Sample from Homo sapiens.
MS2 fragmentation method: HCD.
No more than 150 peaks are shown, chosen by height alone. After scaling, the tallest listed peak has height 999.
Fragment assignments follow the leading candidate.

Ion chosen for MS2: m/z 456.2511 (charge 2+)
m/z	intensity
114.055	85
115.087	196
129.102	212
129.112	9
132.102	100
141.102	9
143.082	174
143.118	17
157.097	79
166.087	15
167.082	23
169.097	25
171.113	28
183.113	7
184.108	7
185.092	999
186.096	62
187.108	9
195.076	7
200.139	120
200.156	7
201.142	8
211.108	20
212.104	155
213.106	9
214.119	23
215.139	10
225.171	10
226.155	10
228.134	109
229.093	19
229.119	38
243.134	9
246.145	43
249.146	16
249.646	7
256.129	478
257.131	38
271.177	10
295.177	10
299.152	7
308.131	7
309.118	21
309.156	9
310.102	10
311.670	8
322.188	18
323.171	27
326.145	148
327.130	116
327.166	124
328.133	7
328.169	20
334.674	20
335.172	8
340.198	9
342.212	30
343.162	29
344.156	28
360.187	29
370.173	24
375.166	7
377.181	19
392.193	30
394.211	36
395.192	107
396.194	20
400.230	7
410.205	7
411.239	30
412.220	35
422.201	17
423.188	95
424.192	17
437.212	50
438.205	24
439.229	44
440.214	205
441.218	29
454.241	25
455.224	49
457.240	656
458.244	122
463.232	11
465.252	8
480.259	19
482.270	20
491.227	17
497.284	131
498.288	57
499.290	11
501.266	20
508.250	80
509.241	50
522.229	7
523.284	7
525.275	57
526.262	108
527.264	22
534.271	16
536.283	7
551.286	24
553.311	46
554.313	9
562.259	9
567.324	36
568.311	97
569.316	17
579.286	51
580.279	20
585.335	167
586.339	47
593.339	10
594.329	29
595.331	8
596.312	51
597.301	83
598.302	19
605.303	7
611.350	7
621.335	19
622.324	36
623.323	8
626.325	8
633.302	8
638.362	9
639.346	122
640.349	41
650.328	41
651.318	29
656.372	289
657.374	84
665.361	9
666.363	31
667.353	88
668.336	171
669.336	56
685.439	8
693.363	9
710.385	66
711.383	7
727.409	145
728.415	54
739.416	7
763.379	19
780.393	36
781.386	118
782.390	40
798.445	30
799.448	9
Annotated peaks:
132.102  y1
246.145  y2
360.187  y3
585.335  y5
656.372  y6
727.409  y7
798.445  y8
114.055  b1
185.092  b2
256.129  b3
327.166  b4
228.134  b5²⁺
666.363  b7
780.393  b8
229.119  y2-NH3
343.162  y3-NH3
439.229  y4-H2O
440.214  y4-NH3
568.311  y5-NH3
639.346  y6-NH3
710.385  y7-NH3
167.082  b2-H2O
309.156  b4-H2O
763.379  b8-NH3
157.097  a2
638.362  a7
115.087  AA-CO internal
143.082  AA internal
184.108  PN-CO internal
200.139  AK internal
212.104  PN internal
214.119  AAA internal
226.155  KP internal
229.093  NN internal
271.177  AAK internal
326.145  PNN internal
340.198  KPN internal
342.212  AAAK internal
454.241  KPNN internal
186.096  b2 iso1
201.142  AK internal iso1
213.106  PN internal iso1
257.131  b3 iso1
328.169  b4 iso1
441.218  y4-NH3 iso1
569.316  y5-NH3 iso1
586.339  y5 iso1
640.349  y6-NH3 iso1
657.374  y6 iso1
711.383  y7-NH3 iso1
728.415  y7 iso1
799.448  y8 iso1
Interpretation: [Acetyl]-AAAAKPNNL, high
Modified residues: acetylation on the N-terminus; Molecular formula: C39H66N12O13; Calculated monoisotopic mass: 910.4872 Da; Intensity explained: 56%; Bonds covered: 8 of 8; Species: Homo sapiens; Observed mass: 910.488 Da